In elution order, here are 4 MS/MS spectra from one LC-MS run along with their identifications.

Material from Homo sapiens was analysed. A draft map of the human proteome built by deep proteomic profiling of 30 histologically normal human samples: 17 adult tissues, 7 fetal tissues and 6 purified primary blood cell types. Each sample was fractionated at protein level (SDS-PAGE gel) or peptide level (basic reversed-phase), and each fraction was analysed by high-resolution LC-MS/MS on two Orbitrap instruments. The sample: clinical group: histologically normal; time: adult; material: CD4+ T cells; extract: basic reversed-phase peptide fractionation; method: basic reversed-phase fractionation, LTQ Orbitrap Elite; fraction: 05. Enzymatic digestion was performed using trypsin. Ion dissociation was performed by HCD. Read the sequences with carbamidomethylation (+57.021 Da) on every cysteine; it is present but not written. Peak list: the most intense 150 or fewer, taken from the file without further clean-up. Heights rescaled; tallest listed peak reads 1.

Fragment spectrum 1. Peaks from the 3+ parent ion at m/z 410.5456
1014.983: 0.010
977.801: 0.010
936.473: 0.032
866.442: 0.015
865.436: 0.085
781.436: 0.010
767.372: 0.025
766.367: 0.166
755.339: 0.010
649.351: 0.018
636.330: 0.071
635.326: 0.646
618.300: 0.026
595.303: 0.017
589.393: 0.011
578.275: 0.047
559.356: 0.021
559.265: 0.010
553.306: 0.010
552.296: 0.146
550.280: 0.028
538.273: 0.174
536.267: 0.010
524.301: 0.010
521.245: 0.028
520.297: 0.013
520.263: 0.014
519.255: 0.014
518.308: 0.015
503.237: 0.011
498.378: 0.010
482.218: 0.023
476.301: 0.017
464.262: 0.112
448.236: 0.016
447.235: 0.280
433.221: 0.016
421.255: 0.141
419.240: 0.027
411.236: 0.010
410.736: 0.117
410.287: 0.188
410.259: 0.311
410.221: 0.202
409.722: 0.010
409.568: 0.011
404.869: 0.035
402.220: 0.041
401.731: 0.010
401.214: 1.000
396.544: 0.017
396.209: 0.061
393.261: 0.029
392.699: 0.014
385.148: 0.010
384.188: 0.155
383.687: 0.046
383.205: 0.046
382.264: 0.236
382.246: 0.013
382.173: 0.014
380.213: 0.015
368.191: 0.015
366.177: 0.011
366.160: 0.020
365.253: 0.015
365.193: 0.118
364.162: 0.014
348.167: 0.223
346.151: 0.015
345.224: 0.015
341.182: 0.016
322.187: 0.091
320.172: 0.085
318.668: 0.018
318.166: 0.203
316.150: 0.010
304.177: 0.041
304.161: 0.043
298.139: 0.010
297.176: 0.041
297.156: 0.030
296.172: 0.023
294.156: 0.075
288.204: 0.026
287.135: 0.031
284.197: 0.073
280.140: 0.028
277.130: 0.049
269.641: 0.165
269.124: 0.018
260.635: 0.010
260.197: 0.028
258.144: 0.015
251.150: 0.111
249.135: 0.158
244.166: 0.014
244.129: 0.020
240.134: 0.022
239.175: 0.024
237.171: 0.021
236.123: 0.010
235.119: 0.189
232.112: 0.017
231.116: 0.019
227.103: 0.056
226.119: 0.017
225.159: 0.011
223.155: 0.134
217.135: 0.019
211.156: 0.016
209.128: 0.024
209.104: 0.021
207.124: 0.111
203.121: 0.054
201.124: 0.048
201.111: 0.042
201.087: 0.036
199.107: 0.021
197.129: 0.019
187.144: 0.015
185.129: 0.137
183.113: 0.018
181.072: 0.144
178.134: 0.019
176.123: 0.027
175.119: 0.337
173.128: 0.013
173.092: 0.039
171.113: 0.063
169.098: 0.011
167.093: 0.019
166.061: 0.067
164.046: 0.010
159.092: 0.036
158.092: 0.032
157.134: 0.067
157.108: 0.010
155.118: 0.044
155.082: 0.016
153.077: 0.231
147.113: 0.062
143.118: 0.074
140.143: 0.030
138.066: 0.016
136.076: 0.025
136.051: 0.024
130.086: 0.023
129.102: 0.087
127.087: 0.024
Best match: (carb)-HLAVMPHPER (confidence 99%)
Explained intensity: 55%
Organism: Homo sapiens
Fragment assignments:
175.119	y1
304.161	y2
401.214	y3
201.111	y3 2+
538.273	y4
269.641	y4 2+
635.326	y5
318.166	y5 2+
766.367	y6
383.687	y6 2+
865.436	y7
433.221	y7 2+
936.473	y8
181.072	b1
294.156	b2
365.193	b3
464.262	b4
595.303	b5
157.108	y1-H2O
158.092	y1-NH3
287.135	y2-NH3
383.205	y3-H2O
384.188	y3-NH3
520.263	y4-H2O
521.245	y4-NH3
260.635	y4-H2O 2+
618.300	y5-NH3
519.255	b9-H2O 2+
153.077	a1
404.869	p-NH3 3+
143.118	internal AV-CO
157.134	internal LA-CO
171.113	internal AV
185.129	internal LA
199.107	internal PE-CO
203.121	internal VM-CO
207.124	internal PH-CO
227.103	internal PE
231.116	internal VM
235.119	internal PH
284.197	internal LAV
346.151	internal HPE-H2O
364.162	internal HPE
366.160	internal MPH
176.123	y1 iso1
236.123	internal PH iso1
318.668	y5 2+ iso1
402.220	y3 iso1
636.330	y5 iso1
767.372	y6 iso1
866.442	y7 iso1

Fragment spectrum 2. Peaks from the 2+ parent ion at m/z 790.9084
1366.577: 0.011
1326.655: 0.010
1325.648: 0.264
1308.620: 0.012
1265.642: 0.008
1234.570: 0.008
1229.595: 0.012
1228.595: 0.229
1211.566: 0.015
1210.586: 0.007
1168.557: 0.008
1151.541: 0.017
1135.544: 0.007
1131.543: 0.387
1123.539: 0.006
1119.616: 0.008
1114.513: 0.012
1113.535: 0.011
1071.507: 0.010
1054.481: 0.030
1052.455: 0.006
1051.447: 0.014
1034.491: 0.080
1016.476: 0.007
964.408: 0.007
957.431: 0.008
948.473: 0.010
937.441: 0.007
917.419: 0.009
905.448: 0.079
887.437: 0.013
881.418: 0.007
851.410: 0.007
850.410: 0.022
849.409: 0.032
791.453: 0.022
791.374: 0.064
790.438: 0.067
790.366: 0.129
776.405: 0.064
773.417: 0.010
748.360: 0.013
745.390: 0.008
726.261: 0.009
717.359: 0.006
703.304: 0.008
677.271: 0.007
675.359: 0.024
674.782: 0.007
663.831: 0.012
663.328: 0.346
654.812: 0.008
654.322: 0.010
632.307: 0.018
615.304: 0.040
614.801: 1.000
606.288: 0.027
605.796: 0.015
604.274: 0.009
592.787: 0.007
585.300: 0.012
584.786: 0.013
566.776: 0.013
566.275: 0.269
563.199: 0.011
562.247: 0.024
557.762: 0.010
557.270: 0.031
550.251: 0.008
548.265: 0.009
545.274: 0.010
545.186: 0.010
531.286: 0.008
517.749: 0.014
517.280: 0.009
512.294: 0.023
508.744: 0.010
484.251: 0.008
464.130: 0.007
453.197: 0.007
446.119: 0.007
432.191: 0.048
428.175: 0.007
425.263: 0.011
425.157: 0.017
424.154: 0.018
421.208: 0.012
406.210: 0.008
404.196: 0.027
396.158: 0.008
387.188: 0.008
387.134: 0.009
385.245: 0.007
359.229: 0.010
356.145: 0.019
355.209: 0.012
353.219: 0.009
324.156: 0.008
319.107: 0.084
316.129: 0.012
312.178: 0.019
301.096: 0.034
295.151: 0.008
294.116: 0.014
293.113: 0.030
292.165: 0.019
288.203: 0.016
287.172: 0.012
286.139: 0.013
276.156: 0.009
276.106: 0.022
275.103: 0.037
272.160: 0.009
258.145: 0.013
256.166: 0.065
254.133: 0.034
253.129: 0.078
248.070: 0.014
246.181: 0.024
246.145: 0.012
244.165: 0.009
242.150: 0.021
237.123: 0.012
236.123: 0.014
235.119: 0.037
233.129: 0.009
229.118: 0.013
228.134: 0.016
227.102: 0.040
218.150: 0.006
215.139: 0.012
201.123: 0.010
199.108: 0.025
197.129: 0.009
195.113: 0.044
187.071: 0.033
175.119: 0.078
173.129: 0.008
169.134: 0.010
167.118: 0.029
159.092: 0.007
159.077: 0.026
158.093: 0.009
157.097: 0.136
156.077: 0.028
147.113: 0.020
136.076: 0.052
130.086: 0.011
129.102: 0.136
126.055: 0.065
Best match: (carb)-LVPPPEETYSLHR (confidence 99%)
Explained intensity: 69%
Organism: Homo sapiens
Fragment assignments:
175.119	y1
312.178	y2
425.263	y3
512.294	y4
675.359	y5
776.405	y6
905.448	y7
1034.491	y8
517.749	y8 2+
1131.543	y9
566.275	y9 2+
1228.595	y10
614.801	y10 2+
1325.648	y11
663.328	y11 2+
157.097	b1
256.166	b2
353.219	b3
158.093	y1-NH3
295.151	y2-NH3
887.437	y7-H2O
1016.476	y8-H2O
508.744	y8-H2O 2+
1113.535	y9-H2O
1114.513	y9-NH3
557.270	y9-H2O 2+
557.762	y9-NH3 2+
1210.586	y10-H2O
1211.566	y10-NH3
605.796	y10-H2O 2+
606.288	y10-NH3 2+
1308.620	y11-NH3
654.322	y11-H2O 2+
654.812	y11-NH3 2+
129.102	a1
167.118	internal PP-CO
169.134	internal VP-CO
173.129	internal SL-CO
195.113	internal PP
197.129	internal VP
199.108	internal PE-CO
201.123	internal SL
227.102	internal PE
292.165	internal PPP
324.156	internal PPE
356.145	internal PEE
421.208	internal PPPE
453.197	internal PPEE
550.251	internal PPPEE
136.076	imm(Y)
566.776	y9 2+ iso1
615.304	y10 2+ iso1
663.831	y11 2+ iso1
1229.595	y10 iso1
1326.655	y11 iso1

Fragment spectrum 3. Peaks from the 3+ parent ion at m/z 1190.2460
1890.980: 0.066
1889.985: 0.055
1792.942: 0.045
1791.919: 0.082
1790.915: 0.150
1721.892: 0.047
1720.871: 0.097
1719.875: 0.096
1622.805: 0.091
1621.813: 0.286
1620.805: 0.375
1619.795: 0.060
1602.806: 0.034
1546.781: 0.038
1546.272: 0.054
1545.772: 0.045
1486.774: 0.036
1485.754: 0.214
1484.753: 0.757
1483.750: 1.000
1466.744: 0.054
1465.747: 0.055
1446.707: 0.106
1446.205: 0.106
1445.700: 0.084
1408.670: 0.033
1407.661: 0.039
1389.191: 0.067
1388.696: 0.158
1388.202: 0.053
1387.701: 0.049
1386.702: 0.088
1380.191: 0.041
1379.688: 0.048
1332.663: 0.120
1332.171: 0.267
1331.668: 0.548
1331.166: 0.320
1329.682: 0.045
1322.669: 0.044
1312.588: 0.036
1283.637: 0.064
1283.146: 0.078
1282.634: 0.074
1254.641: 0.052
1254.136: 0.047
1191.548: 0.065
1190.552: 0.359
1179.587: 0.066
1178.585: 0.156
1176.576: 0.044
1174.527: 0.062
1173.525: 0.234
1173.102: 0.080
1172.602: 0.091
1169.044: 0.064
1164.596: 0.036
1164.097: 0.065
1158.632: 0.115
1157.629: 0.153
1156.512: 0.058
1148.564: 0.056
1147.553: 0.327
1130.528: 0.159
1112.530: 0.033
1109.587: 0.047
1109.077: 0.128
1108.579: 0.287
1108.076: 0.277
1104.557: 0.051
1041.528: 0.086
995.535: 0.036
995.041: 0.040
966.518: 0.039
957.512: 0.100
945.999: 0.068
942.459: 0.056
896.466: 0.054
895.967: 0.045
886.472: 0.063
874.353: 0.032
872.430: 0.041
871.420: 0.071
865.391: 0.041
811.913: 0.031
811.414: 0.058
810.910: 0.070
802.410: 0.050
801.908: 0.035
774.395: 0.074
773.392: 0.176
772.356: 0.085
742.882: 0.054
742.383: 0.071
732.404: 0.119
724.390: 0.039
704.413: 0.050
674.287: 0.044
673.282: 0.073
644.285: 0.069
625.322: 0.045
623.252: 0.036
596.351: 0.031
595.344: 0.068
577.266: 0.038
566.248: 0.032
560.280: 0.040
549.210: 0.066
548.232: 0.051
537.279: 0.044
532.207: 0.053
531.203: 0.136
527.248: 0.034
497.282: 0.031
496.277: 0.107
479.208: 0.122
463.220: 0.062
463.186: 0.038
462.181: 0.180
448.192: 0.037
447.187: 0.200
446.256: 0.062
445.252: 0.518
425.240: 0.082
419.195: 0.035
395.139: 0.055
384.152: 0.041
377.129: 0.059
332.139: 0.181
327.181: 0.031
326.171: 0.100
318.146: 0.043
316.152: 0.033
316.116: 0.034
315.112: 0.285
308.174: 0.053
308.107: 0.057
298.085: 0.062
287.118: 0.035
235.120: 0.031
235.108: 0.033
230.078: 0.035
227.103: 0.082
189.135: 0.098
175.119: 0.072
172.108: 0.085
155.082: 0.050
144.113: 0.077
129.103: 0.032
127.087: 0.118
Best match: (carb)-KCFSIDNPGYEPEVVAVHPGGDTVAIGGVDGNVR (confidence 98%)
Explained intensity: 74%
Organism: Homo sapiens
Fragment assignments:
175.119	y1
445.252	y4
560.280	y5
773.392	y8
886.472	y9
957.512	y10
1157.629	y12
1329.682	y14
1386.702	y15
1483.750	y16
742.383	y16 2+
1620.805	y17
810.910	y17 2+
1719.875	y18
1790.915	y19
895.967	y19 2+
1889.985	y20
995.041	y21 2+
1108.076	y23 2+
1172.602	y24 2+
1254.136	y25 2+
1282.634	y26 2+
1331.166	y27 2+
1445.700	y29 2+
1545.772	y31 2+
172.108	b1
332.139	b2
479.208	b3
566.248	b4
1465.747	y16-H2O
1602.806	y17-H2O
801.908	y17-H2O 2+
1164.097	y24-NH3 2+
315.112	b2-NH3
462.181	b3-NH3
548.232	b4-H2O
549.210	b4-NH3
144.113	a1
127.087	internal PG-CO
155.082	internal PG
227.103	internal EP
230.078	internal DN
235.108	internal FS
235.120	internal HP
308.107	internal CF
308.174	internal AVH
316.152	internal SID
318.146	internal PGY
326.171	internal PEV
377.129	internal CFS-H2O
384.152	internal DNPG
395.139	internal CFS
425.240	internal PEVV
447.187	internal PGYE
463.220	internal FSID
496.277	internal PEVVA
527.248	internal PGGDTV
595.344	internal PEVVAV
673.282	internal PGYEPE
316.116	b2-NH3 iso1
446.256	y4 iso1
448.192	internal PGYE iso1
463.186	b3-NH3 iso1
497.282	internal PEVVA iso1
596.351	internal PEVVAV iso1
674.287	internal PGYEPE iso1
742.882	y16 2+ iso1
774.395	y8 iso1
802.410	y17-H2O 2+ iso1
811.414	y17 2+ iso1
811.913	y17 2+ iso2
896.466	y19 2+ iso1
995.535	y21 2+ iso1
1108.579	y23 2+ iso1
1109.077	y23 2+ iso2
1109.587	y23 2+ iso3
1158.632	y12 iso1
1164.596	y24-NH3 2+ iso1
1173.102	y24 2+ iso1
1254.641	y25 2+ iso1
1283.146	y26 2+ iso1
1283.637	y26 2+ iso2
1331.668	y27 2+ iso1
1332.171	y27 2+ iso2
1332.663	y27 2+ iso3
1387.701	y15 iso1
1446.205	y29 2+ iso1
1446.707	y29 2+ iso2
1466.744	y16-H2O iso1
1484.753	y16 iso1
1485.754	y16 iso2
1546.272	y31 2+ iso1
1546.781	y31 2+ iso2
1621.813	y17 iso1
1622.805	y17 iso2
1720.871	y18 iso1
1791.919	y19 iso1
1890.980	y20 iso1

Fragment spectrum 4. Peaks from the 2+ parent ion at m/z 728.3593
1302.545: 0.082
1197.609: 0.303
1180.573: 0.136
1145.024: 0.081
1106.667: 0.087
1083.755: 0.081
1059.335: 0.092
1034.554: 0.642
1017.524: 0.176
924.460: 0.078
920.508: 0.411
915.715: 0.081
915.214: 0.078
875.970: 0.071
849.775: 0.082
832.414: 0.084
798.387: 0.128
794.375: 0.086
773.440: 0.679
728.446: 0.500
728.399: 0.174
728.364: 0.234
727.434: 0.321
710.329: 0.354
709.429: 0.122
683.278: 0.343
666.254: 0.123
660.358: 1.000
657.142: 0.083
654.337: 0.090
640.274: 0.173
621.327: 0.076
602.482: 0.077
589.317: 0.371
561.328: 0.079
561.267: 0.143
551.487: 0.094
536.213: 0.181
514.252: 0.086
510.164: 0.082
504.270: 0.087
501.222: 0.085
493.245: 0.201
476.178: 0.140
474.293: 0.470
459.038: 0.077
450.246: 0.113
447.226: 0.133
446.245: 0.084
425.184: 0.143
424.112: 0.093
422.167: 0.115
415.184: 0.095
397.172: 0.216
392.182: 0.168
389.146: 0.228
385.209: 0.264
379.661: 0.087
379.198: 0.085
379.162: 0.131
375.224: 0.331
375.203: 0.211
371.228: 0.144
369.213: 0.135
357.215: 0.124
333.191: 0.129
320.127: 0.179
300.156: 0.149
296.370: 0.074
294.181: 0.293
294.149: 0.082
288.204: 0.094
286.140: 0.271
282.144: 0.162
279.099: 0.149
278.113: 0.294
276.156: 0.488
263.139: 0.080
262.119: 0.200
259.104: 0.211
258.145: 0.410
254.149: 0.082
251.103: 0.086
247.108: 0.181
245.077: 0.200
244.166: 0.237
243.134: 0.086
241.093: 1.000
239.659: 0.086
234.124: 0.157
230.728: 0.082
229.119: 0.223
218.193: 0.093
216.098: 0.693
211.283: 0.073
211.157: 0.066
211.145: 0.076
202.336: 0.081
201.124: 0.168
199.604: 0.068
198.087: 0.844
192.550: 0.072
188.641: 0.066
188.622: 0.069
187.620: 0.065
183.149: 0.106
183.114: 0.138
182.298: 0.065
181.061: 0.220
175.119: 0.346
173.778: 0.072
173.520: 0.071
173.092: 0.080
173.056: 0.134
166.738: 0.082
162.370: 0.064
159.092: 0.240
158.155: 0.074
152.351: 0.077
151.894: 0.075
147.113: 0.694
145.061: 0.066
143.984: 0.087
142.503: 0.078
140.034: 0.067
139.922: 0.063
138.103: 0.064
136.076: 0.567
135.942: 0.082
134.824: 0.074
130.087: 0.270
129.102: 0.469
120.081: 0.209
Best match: (carb)-SQYNFIADVVEK (confidence 99%)
Explained intensity: 49%
Organism: Homo sapiens
Fragment assignments:
147.113	y1
276.156	y2
375.224	y3
474.293	y4
589.317	y5
660.358	y6
773.440	y7
920.508	y8
1034.554	y9
1197.609	y10
259.104	b2
422.167	b3
536.213	b4
683.278	b5
1180.573	b10
129.102	y1-H2O
130.087	y1-NH3
258.145	y2-H2O
357.215	y3-H2O
1017.524	y9-NH3
654.337	y11-H2O 2+
241.093	b2-H2O
666.254	b5-NH3
728.364	p 2+
201.124	internal VE-CO
229.119	internal VE
234.124	internal NF-CO
262.119	internal NF
278.113	internal YN
286.140	internal ADV
300.156	internal IAD
375.203	internal NFI
385.209	internal ADVV
425.184	internal YNF
447.226	internal FIAD
120.081	imm(F)
136.076	imm(Y)